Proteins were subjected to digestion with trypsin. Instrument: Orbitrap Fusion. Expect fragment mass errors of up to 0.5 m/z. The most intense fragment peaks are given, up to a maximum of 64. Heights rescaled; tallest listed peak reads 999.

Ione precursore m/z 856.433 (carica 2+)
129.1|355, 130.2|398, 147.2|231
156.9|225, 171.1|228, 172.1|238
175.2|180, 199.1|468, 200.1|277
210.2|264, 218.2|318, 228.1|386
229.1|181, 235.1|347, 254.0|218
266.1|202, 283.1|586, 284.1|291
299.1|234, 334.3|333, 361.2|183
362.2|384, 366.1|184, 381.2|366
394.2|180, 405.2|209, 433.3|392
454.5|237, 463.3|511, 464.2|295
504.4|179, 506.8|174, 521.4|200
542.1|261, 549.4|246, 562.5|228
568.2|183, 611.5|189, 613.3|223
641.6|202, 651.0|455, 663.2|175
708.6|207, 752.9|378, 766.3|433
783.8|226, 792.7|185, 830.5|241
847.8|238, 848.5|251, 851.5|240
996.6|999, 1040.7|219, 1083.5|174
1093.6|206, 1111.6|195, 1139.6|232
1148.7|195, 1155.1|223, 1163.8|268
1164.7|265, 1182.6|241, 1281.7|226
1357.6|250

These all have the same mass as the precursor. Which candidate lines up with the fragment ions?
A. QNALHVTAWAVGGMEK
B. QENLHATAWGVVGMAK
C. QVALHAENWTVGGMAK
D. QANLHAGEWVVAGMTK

Chosen: C (QVALHAENWTVGGMAK).

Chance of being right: 99%
Peaks accounted for: 129.1 y_1-H2O | 147.2 y_1 | 210.2 b_2-H2O | 218.2 y_2 | 228.1 b_2 | 299.1 b_3 | 394.2 b_4-H2O | 463.3 y_5 | 521.4 a_5 | 549.4 b_5 | 562.5 y_6 | 651.0 y_12++ | 663.2 y_7 | 792.7 y_15++ | 847.8 prec-H2O++